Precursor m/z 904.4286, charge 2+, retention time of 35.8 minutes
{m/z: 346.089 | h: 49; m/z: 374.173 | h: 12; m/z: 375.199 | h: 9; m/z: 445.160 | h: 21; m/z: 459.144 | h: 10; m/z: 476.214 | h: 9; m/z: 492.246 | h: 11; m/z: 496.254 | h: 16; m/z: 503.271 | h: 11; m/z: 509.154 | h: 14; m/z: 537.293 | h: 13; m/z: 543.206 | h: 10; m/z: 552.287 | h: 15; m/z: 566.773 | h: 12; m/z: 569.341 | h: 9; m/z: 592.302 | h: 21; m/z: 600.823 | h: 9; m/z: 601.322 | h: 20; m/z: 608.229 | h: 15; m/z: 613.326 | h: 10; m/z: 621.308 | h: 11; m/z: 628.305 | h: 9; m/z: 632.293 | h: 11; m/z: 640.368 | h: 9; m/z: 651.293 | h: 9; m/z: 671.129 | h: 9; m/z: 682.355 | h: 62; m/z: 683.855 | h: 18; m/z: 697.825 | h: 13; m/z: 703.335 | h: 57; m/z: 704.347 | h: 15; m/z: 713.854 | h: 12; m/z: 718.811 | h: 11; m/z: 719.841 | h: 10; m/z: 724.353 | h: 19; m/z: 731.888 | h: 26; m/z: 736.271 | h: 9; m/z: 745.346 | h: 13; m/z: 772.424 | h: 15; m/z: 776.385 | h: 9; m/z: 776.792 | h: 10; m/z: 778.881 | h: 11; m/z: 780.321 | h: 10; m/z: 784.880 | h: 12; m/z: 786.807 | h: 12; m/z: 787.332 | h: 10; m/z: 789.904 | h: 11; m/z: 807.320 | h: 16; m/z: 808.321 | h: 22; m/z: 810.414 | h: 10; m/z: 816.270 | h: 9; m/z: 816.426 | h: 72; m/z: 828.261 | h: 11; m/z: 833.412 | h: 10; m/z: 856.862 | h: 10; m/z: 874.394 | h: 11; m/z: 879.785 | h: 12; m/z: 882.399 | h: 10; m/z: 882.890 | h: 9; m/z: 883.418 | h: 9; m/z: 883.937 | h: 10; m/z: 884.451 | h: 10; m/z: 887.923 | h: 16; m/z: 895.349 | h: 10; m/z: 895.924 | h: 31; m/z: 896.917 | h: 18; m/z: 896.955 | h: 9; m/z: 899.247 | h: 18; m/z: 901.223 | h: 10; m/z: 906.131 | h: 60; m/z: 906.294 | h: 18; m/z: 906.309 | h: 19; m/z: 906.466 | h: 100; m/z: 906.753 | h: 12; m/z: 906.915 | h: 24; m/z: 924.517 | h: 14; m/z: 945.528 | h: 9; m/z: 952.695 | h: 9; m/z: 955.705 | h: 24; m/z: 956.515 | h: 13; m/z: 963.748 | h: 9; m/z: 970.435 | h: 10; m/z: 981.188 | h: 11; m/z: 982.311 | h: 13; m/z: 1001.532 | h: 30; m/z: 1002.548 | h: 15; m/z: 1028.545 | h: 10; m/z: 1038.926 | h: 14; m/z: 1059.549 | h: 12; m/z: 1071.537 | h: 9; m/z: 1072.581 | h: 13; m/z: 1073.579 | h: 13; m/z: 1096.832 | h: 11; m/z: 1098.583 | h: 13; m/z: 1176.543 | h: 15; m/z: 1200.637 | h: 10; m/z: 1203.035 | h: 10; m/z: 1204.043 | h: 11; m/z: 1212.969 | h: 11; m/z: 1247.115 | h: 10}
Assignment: DDDVYQAK[Carbamidomethyl]LAEQAER
Estimated probability: 0.90
Other contenders: none
Mods: carbamidomethylation on K8
Chemical formula: C75H118N22O30
Monoisotopic mass: 1806.8384 Da
Bond coverage: 9 of 14
Precursor neutral mass: 1806.843 Da
Fragment matches: 816.426 y7; 682.355 y11++; 703.335 y6; 346.089 b3; 895.924 prec-NH3++; 1001.532 y8; 731.888 y12++; 592.302 y10-NH3++; 445.160 b4; 807.320 b7; 1176.543 b10; 608.229 b5; 1073.579 y9 isotope; 1072.581 y9; 632.293 y5; 1200.637 y10; 375.199 y3; 600.823 y10++; 736.271 b6

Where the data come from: The sample is from Adineta vaga. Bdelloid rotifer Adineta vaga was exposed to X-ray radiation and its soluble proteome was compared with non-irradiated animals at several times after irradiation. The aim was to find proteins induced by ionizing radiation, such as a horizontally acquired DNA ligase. Recorded for this sample: material: whole animal soluble protein extract. The proteins underwent trypsin digestion. Mass spectrometer used: timsTOF Pro.